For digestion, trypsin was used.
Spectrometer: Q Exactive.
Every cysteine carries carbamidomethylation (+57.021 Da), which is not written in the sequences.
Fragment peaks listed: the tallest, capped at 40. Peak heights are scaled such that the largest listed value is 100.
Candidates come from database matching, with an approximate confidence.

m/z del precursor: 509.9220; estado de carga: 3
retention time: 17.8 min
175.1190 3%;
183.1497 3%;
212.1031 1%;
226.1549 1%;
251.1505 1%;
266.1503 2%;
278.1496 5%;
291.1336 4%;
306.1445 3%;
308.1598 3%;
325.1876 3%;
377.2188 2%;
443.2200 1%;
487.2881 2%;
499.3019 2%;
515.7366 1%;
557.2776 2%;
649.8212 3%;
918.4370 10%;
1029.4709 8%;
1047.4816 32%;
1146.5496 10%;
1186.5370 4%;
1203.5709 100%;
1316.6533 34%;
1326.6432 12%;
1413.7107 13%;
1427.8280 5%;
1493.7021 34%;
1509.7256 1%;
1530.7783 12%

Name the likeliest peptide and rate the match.
NPIGVENTEENRR
Probability correct: 99%

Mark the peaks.
175.1190 is y1, 918.4370 is y7, 1047.4816 is y8, 1146.5496 is y9, 1203.5709 is y10, 1316.6533 is y11, 1413.7107 is y12, 212.1031 is b2, 325.1876 is b3, 557.2776 is y4-NH3, 1029.4709 is y8-H2O, 515.7366 is y8-NH3²⁺, 1186.5370 is y10-NH3, 649.8212 is y11-H2O²⁺, 308.1598 is b3-NH3

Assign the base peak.
Ion y10 is the peak at m/z 1203.5709: the last 10 residues (GVENTEENRR), charge 1+.